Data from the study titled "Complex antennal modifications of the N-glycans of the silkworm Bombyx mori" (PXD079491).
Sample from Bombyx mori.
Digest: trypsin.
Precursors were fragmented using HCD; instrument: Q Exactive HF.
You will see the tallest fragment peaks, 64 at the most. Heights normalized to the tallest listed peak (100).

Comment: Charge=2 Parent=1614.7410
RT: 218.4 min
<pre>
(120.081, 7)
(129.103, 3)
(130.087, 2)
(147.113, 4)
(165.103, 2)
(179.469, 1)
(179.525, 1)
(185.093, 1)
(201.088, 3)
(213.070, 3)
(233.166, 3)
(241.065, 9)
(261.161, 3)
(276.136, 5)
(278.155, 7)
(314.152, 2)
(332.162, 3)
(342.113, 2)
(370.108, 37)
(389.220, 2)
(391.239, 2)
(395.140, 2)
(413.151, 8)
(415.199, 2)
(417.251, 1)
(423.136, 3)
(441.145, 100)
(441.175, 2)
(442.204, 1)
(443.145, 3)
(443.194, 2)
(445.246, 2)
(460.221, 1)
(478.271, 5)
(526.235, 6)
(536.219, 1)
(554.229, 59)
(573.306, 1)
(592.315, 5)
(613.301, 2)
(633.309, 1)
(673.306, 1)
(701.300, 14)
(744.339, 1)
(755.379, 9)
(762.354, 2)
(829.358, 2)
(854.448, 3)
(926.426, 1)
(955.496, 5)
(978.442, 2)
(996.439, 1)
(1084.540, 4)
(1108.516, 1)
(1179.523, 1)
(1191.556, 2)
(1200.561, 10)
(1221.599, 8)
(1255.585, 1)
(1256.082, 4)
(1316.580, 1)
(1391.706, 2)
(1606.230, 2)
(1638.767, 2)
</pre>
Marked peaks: 120.081 -> imm(F), 129.103 -> y1-H2O, 130.087 -> y1-NH3, 147.113 -> y1, 185.093 -> internal-PS, 201.088 -> internal-EA, 213.070 -> a2, 233.166 -> internal-LF-CO, 241.065 -> b2, 261.161 -> internal-LF, 276.136 -> internal-FQ, 278.155 -> y2, 314.152 -> internal-PSF-H2O, 332.162 -> internal-PSF, 342.113 -> a3, 370.108 -> b3, 389.220 -> internal-LFQ, 391.239 -> y3, 413.151 -> a4, 423.136 -> b4-H2O, 441.145 -> b4, 445.246 -> internal-PSFL, 460.221 -> internal-FQPS, 478.271 -> y4, 526.235 -> a5, 536.219 -> b5-H2O, 554.229 -> b5, 592.315 -> y5, 633.309 -> internal-PSFLGM, 673.306 -> a6, 701.300 -> b6, 755.379 -> y6, 829.358 -> b7, 854.448 -> y7, 955.496 -> y8, 978.442 -> y17++, 1084.540 -> y9, 1108.516 -> y19++, 1191.556 -> y21-H2O++, 1200.561 -> y21++, 1221.599 -> y10, 1255.585 -> b11-H2O, 1256.082 -> y22-NH3++, 1391.706 -> y12, 1606.230 -> precursor-NH3++, 1638.767 -> y14
Shortlist: {"C(+39.99)PEALFQPSFLGMESC(+57.02)GIHETVYNSIMK": 0.75}